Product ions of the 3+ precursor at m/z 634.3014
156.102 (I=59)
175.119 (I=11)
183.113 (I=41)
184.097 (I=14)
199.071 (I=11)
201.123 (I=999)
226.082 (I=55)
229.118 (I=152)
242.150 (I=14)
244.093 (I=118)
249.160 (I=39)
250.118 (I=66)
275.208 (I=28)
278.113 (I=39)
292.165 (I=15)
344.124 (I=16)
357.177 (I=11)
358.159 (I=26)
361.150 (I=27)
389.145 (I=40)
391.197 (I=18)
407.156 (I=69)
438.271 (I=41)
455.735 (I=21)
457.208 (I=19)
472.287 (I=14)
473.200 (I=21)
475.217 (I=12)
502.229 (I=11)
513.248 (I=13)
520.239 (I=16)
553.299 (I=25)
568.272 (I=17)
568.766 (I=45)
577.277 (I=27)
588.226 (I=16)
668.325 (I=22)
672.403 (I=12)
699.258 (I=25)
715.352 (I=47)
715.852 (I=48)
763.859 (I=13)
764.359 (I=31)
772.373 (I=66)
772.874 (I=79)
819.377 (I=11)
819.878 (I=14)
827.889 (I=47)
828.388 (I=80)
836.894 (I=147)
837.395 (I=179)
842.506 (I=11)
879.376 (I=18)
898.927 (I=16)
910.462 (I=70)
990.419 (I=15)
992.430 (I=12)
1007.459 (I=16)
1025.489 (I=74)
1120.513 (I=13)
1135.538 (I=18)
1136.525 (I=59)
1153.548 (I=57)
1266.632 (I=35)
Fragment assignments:
  275.208 y2
  438.271 y3
  553.299 y4
  668.325 y5
  910.462 y7
  455.735 y7++
  1025.489 y8
  513.248 y8++
  1153.548 y9
  577.277 y9++
  1266.632 y10
  715.352 y11++
  772.373 y12++
  836.894 y13++
  229.118 b2
  358.159 b3
  1135.538 y9-H2O
  1136.525 y9-NH3
  568.272 y9-H2O++
  568.766 y9-NH3++
  763.859 y12-NH3++
  827.889 y13-H2O++
  828.388 y13-NH3++
  201.123 a2
  226.082 int. EN-H2O
  242.150 int. IQ
  244.093 int. EN
  250.118 int. NY-CO
  278.113 int. NY
  292.165 int. YK
  357.177 int. IEN
  389.145 int. ENY-H2O
  391.197 int. NYI
  407.156 int. ENY
  473.200 int. DGK(+57.02)D
  520.239 int. IENY
  715.852 y11++ isotope
  772.874 y12++ isotope
  837.395 y13++ isotope
Peptide: DIENYIQDGK(+57.02)DDYKK - 0.75
Precursor neutral mass: 1899.882 Da

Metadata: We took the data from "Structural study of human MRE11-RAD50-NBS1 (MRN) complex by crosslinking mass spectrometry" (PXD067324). The sample originates from Homo sapiens. MRN (Expi293F) with 80 bp dsDNA, ATP and ATM crosslinked with BS3, SDS-PAGE, in-gel trypsin digestion, C18 StageTips; EASY-nLC 1200 55 cm C18 column, Orbitrap Exploris 480 DDA top10, stepped HCD; xiSEARCH crosslink search. Protease: trypsin. For these measurements the instrument was Orbitrap Exploris 480. Fragment m/z values are singly charged equivalents where a charge could be assigned, and as recorded otherwise.